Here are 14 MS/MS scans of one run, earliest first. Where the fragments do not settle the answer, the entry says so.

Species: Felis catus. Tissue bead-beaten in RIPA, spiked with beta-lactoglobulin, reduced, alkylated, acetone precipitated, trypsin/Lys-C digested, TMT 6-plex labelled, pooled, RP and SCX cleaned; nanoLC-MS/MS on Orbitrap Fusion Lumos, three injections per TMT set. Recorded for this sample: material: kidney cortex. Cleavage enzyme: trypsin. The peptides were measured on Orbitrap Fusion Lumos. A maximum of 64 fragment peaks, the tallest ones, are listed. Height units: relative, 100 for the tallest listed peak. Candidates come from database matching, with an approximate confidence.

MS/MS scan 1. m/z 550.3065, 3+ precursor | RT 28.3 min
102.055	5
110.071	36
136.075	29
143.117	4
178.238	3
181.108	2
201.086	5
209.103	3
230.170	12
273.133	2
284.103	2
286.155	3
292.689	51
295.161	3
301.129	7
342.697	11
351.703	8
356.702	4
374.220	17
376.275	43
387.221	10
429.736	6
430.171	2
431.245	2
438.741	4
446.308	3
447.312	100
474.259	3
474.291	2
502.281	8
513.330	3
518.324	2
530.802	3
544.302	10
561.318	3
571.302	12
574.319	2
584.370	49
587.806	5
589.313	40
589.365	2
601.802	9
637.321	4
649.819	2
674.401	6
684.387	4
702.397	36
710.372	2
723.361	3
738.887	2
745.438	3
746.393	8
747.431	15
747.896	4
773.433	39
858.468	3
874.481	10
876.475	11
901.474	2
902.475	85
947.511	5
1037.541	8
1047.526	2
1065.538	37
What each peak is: 376.275 = y1, 447.312 = y2, 584.370 = y3, 292.689 = y3(2+), 747.431 = y4, 876.475 = y5, 438.741 = y5(2+), 947.511 = y6, 474.259 = y6(2+), 530.802 = y7(2+), 574.319 = y8(2+), 374.220 = b2, 431.245 = b3, 502.281 = b4, 589.313 = b5, 702.397 = b6, 773.433 = b7, 902.475 = b8, 1065.538 = b9, 601.802 = b10(2+), 637.321 = b11(2+), 858.468 = y5-H2O, 429.736 = y5-H2O(2+), 571.302 = b5-H2O, 684.387 = b6-H2O, 1047.526 = b9-H2O, 474.291 = a4, 561.318 = a5, 674.401 = a6, 745.438 = a7, 874.481 = a8, 1037.541 = a9, 544.302 = parent-H2O(3+), 181.108 = HA-CO internal, 201.086 = AE internal, 209.103 = HA internal, 273.133 = YH-CO internal, 301.129 = YH internal, 430.171 = EYH internal, 102.055 = imm. E, 110.071 = imm. H, 136.075 = imm. Y, 230.170 = whole tag
Assignment: (+229.16)-SGGASLAEYHAK(+229.16) [0.99]

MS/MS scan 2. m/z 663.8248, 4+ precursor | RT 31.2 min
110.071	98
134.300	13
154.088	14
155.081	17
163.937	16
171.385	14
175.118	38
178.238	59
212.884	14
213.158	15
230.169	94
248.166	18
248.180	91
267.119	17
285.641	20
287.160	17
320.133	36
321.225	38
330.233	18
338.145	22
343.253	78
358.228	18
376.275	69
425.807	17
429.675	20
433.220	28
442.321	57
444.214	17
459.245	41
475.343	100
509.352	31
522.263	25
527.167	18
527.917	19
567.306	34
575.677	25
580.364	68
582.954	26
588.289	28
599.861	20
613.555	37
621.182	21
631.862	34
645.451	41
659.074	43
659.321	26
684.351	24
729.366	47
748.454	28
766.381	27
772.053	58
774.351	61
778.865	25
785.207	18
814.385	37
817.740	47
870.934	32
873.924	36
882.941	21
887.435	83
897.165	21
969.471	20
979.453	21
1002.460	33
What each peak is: 175.118 = y1, 459.245 = y3, 588.289 = y4, 774.351 = y6, 887.435 = y7, 1002.460 = y8, 778.865 = y12(2+), 814.385 = y13(2+), 870.934 = y14(2+), 567.306 = b3, 285.641 = y4-H2O(2+), 659.321 = parent-H2O(4+), 338.145 = AHQ(+0.98) internal, 110.071 = imm. H, 230.169 = whole tag
Assignment: (+229.16)-EAHQ(+0.98)SEIAHRFNDLGEEHFR [0.20] or (+229.16)-EAHQSEIAHRFNDLGEEHFR via the M+1 peak [0.10] or (+229.16)-EAHQSEIAHRFN(+0.98)DLGEEHFR [0.10] or something else [0.60]

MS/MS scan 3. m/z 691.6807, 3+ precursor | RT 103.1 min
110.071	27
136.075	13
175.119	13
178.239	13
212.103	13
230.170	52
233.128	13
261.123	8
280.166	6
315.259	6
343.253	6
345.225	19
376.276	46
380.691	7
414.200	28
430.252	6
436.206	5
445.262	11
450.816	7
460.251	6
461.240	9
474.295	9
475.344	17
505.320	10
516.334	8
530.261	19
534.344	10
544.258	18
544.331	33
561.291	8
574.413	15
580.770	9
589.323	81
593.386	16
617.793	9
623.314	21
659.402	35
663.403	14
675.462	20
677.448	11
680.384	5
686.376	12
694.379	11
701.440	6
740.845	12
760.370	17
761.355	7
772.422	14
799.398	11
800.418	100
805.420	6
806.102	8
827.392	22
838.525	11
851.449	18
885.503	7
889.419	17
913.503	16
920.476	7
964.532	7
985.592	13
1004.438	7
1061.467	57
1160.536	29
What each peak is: 175.119 = y1, 345.225 = y3, 460.251 = y4, 623.314 = y5, 760.370 = y6, 380.691 = y6(2+), 889.419 = y7, 1004.438 = y8, 1061.467 = y9, 1160.536 = y10, 580.770 = y10(2+), 343.253 = b1, 474.295 = b2, 589.323 = b3, 686.376 = b4, 800.418 = b5, 913.503 = b6, 436.206 = y7-H2O(2+), 315.259 = a1, 772.422 = a5, 885.503 = a6, 212.103 = PN internal, 110.071 = imm. H, 136.075 = imm. Y, 230.170 = whole tag
Assignment: (+229.16)-IMDPNIVGN(+0.98)EHYDVAR [0.90]

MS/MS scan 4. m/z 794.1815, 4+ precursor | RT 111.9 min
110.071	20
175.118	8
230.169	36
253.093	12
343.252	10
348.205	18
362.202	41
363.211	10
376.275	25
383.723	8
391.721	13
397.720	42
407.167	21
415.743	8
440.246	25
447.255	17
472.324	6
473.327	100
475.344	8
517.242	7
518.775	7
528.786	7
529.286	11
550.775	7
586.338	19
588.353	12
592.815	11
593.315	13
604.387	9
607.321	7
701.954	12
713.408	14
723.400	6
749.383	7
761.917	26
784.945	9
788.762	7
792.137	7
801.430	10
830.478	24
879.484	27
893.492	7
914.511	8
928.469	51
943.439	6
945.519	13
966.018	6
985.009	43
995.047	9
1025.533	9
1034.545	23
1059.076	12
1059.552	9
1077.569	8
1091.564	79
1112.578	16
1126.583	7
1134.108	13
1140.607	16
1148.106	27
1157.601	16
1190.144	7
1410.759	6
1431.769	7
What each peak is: 376.275 = y1, 475.344 = y2, 604.387 = y3, 830.478 = y5, 415.743 = y5(2+), 1059.076 = y15(2+), 1140.607 = y16(2+), 1190.144 = y17(2+), 343.252 = b1, 586.338 = b4, 723.400 = b5, 362.202 = b5(2+), 397.720 = b6(2+), 893.492 = b7, 447.255 = b7(2+), 528.786 = b8(2+), 593.315 = b9(2+), 110.071 = imm. H, 230.169 = whole tag, 529.286 = b8(2+) isotope
Assignment: (+229.16)-LDAGHAVYQ(+0.98)VSEAEK(+229.16)DAVPEEVK(+229.16) via the M+1 peak [0.85] or something else [0.15]

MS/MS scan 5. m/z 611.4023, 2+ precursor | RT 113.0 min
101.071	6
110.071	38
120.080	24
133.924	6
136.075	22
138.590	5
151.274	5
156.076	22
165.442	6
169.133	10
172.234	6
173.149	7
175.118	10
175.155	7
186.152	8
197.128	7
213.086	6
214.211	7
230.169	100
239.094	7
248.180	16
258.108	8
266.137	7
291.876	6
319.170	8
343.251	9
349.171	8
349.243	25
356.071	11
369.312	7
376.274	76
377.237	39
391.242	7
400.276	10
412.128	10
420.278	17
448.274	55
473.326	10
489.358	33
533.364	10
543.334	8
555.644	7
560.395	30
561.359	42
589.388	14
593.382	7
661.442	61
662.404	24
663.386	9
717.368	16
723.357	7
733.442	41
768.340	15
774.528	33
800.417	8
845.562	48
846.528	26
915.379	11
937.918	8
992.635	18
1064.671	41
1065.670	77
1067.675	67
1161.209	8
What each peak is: 376.274 = y1, 489.358 = y2, 560.395 = y3, 661.442 = y4, 774.528 = y5, 845.562 = y6, 377.237 = b1, 448.274 = b2, 561.359 = b3, 662.404 = b4, 733.442 = b5, 846.528 = b6, 349.243 = a1, 420.278 = a2, 533.364 = a3, 120.080 = imm. F, 230.169 = whole tag
Assignment: (+229.16)-FAITAIK(+229.16) [0.99]

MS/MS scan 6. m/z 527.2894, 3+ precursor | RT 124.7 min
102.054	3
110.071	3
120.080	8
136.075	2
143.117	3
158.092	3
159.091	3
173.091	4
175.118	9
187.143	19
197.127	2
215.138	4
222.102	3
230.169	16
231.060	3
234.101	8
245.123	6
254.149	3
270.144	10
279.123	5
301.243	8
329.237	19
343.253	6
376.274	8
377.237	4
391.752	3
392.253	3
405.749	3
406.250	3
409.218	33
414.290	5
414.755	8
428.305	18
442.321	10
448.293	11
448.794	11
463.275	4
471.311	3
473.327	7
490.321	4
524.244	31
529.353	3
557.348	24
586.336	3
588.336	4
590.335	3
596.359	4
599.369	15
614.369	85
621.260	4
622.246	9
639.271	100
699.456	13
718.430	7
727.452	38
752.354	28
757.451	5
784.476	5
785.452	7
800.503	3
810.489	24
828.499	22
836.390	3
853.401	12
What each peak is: 175.118 = y1, 409.218 = y3, 524.244 = y4, 639.271 = y5, 752.354 = y6, 853.401 = y7, 329.237 = b1, 428.305 = b2, 557.348 = b3, 614.369 = b4, 727.452 = b5, 828.499 = b6, 158.092 = y1-NH3, 245.123 = y2-NH3, 621.260 = y5-H2O, 622.246 = y5-NH3, 596.359 = b4-H2O, 810.489 = b6-H2O, 301.243 = a1, 529.353 = a3, 699.456 = a5, 800.503 = a6, 187.143 = LT-CO internal, 197.127 = LT-H2O internal, 215.138 = LT internal, 231.060 = N(+0.98)D internal, 102.054 = imm. E, 120.080 = imm. F, 230.169 = whole tag
Assignment: (+229.16)-VVEGLTIN(+0.98)DFSR [0.90]

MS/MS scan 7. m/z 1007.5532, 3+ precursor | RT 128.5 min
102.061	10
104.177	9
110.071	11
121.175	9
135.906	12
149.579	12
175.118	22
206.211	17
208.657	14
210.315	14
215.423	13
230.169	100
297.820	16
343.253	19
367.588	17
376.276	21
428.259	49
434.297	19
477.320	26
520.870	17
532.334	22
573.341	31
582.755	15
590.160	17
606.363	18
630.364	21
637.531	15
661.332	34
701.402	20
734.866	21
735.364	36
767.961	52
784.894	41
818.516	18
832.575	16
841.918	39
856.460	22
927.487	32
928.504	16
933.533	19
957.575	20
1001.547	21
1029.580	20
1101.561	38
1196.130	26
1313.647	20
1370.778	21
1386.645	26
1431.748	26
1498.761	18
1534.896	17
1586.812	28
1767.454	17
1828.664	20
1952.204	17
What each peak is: 376.276 = y1, 477.320 = y2, 606.363 = y3, 818.516 = y5, 933.533 = y6, 1534.896 = y9, 767.961 = y9(2+), 343.253 = b1, 573.341 = b3, 630.364 = b4, 856.460 = b6, 927.487 = b7, 1386.645 = b12, 1101.561 = b17(2+), 1001.547 = parent-NH3(3+), 230.169 = whole tag, 928.504 = b7 isotope
Assignment: (+229.16)-LTEGPEAGGSEEVPFK(+229.16)DIVETK(+229.16) via the M+1 peak [0.99]

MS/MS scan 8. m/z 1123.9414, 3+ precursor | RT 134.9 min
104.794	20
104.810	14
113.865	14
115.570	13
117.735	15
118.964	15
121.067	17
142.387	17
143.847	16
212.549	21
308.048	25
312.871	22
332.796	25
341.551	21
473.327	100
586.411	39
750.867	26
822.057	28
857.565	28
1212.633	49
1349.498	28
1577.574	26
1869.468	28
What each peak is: -
Assignment: (+229.16)-GVSMPNMLEPK(+229.16)IFPYEMLMVTNRGR via the M+1 peak [0.55] or (+229.16)-MSPAVSHHIEAVVRAGPRAGGSVVLGQVDSR via the M+1 peak [0.05] or something else [0.40]

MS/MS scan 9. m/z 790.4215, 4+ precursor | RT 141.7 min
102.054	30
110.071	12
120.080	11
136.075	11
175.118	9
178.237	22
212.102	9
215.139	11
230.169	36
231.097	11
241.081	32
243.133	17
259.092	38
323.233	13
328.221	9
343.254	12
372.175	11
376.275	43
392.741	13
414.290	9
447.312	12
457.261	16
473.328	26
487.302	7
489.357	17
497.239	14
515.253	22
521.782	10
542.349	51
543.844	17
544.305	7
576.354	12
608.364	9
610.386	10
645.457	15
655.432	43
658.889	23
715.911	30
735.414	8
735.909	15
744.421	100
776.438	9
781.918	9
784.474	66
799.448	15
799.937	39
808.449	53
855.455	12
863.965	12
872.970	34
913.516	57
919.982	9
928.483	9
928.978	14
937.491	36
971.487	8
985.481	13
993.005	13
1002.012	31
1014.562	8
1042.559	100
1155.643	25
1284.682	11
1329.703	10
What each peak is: 376.275 = y1, 489.357 = y2, 645.457 = y3, 323.233 = y3(2+), 487.302 = y6(2+), 543.844 = y7(2+), 608.364 = y8(2+), 658.889 = y9(2+), 715.911 = y10(2+), 744.421 = y11(2+), 808.449 = y12(2+), 872.970 = y13(2+), 937.491 = y14(2+), 1002.012 = y15(2+), 343.254 = b1, 414.290 = b2, 542.349 = b3, 655.432 = b4, 784.474 = b5, 913.516 = b6, 1042.559 = b7, 1155.643 = b8, 1284.682 = b9, 735.414 = y11-H2O(2+), 735.909 = y11-NH3(2+), 799.448 = y12-H2O(2+), 799.937 = y12-NH3(2+), 863.965 = y13-H2O(2+), 928.483 = y14-H2O(2+), 928.978 = y14-NH3(2+), 993.005 = y15-H2O(2+), 1014.562 = a7, 215.139 = LE-CO internal, 231.097 = TE internal, 241.081 = EE-H2O internal, 243.133 = LE internal, 259.092 = EE internal, 372.175 = LEE internal, 102.054 = imm. E, 230.169 = whole tag
Assignment: (+229.16)-IAQLEEELEEEQGNTELVNDRLK(+229.16) via the M+1 peak [0.99]

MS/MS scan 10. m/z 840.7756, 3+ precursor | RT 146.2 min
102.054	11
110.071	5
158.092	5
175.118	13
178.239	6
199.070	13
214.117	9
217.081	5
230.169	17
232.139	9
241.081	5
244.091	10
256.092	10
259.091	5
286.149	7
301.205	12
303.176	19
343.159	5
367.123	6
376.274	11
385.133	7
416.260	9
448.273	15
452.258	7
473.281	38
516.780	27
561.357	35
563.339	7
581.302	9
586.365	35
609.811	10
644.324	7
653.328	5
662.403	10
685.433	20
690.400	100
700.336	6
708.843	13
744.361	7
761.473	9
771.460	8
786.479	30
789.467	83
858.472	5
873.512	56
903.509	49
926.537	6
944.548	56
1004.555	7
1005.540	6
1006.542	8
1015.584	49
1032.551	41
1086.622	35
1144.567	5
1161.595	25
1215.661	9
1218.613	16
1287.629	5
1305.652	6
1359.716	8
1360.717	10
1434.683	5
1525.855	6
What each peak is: 175.118 = y1, 232.139 = y2, 303.176 = y3, 1032.551 = y11, 516.780 = y11(2+), 1218.613 = y13, 609.811 = y13(2+), 158.092 = y1-NH3, 286.149 = y3-NH3, 858.472 = b6-NH3, 102.054 = imm. E, 230.169 = whole tag
Assignment: (+229.16)-M(+15.99)GRTLAAEAGPDAAGTSSLGRAGR via the M+2 peak [0.60] or something else [0.40]

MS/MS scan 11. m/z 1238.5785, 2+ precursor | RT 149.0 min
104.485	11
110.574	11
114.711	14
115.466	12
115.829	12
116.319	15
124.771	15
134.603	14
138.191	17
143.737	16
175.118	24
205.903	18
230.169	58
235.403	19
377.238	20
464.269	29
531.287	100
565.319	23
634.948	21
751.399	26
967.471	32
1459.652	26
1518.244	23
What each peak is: 175.118 = y1, 531.287 = y5, 377.238 = b1, 464.269 = b2, 565.319 = b3, 751.399 = b4, 967.471 = b6, 230.169 = whole tag
Assignment: (+229.16)-FSTWTDSEFQELEDGGLER via the M+1 peak [0.90]

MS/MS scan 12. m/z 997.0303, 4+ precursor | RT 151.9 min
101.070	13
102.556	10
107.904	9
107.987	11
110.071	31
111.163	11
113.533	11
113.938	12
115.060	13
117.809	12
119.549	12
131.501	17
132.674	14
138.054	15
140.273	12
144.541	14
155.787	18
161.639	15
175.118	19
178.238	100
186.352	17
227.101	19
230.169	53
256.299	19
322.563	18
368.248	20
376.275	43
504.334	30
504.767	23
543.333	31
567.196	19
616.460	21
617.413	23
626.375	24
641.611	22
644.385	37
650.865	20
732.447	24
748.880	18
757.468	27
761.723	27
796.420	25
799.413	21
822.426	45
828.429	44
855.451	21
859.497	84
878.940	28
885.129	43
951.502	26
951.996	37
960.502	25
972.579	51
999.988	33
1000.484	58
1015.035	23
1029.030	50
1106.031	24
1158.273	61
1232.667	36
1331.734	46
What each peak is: 175.118 = y1, 859.497 = y8, 972.579 = y9, 1232.667 = y11, 1331.734 = y12, 543.333 = b3, 644.385 = b4, 757.468 = b5, 796.420 = b12(2+), 960.502 = b15(2+), 1029.030 = b16(2+), 761.723 = b18(3+), 799.413 = b19(3+), 828.429 = b20(3+), 885.129 = b22(3+), 626.375 = b4-H2O, 951.502 = b15-H2O(2+), 951.996 = b15-NH3(2+), 227.101 = PE internal, 101.070 = imm. Q, 110.071 = imm. H, 230.169 = whole tag
Assignment: (+229.16)-ELATLQQQSPEHNLTHPELSVAVEMLSSVALINR via the M+1 peak [0.85] or something else [0.15]

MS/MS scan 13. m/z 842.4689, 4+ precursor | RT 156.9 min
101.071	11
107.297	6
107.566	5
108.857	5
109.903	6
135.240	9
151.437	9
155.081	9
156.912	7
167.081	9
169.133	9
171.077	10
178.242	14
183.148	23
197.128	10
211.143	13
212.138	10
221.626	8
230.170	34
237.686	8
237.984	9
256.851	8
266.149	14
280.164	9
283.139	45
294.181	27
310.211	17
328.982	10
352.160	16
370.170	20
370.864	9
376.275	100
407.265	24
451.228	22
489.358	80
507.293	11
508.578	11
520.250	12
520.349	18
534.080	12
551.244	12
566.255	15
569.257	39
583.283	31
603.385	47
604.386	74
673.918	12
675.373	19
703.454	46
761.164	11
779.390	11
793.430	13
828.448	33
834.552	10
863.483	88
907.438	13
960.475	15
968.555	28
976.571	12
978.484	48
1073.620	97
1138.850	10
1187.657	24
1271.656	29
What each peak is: 376.275 = y1, 489.358 = y2, 604.386 = y3, 703.454 = y4, 863.483 = y5, 976.571 = y6, 1073.620 = y7, 1187.657 = y8, 828.448 = y13(2+), 569.257 = b6, 779.390 = b8, 907.438 = b9, 978.484 = b10, 1271.656 = b13, 294.181 = y3-NH3(2+), 551.244 = b6-H2O, 960.475 = b10-H2O, 155.081 = PG internal, 169.133 = PV-CO internal, 183.148 = PI-CO internal, 197.128 = PV internal, 211.143 = PI internal, 266.149 = PPA internal, 283.139 = PGQ internal, 310.211 = PVI internal, 370.170 = PGQS internal, 407.265 = PPVI internal, 507.293 = PAPIQ internal, 520.349 = PPVIL internal, 583.283 = PGQSVN internal, 101.071 = imm. Q, 230.170 = whole tag
Assignment: TDSPPAPIQAPPVILTLPGQSVNPLC(+57.02)VDIK(+229.16) [0.90]

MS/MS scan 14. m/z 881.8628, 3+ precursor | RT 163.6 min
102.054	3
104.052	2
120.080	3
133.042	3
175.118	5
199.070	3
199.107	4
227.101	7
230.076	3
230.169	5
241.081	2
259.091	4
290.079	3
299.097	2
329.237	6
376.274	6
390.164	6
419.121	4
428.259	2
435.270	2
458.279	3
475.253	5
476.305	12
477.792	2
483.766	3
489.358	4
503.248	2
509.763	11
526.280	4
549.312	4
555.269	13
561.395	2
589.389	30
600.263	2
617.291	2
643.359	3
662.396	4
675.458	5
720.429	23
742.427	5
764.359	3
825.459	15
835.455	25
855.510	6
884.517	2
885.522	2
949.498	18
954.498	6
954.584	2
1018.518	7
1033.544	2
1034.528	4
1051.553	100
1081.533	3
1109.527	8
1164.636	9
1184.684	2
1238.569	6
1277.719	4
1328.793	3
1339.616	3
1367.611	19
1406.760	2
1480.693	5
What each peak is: 376.274 = y1, 489.358 = y2, 675.458 = y4, 1328.793 = y10, 458.279 = b2, 643.359 = b4, 742.427 = b5, 855.510 = b6, 954.584 = b7, 1184.684 = b9-H2O, 120.080 = imm. F, 230.169 = whole tag
Assignment: (+229.16)-LN(+0.98)GQVLVFTLPLTDQVSVIK(+229.16) [0.85] or something else [0.15]